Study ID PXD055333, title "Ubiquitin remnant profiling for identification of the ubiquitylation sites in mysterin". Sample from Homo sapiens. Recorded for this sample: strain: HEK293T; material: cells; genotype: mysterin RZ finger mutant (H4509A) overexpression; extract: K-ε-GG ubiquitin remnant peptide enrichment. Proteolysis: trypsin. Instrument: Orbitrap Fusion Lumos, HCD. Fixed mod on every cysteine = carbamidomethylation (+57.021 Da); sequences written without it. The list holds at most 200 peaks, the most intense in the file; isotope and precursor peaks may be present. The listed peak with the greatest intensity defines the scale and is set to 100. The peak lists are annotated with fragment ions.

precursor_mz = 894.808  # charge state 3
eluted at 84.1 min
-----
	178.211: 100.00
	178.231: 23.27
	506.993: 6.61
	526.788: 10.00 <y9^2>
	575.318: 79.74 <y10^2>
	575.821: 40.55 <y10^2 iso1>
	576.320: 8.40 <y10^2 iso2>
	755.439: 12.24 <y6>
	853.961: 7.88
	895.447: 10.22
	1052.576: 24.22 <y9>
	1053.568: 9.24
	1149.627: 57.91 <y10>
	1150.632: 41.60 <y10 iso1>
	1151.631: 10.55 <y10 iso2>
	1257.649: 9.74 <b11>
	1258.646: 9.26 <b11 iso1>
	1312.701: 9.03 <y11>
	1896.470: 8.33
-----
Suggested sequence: SINDLK(+114.04)NTSGLLYPPEAPELQIR
Match probability: 0.60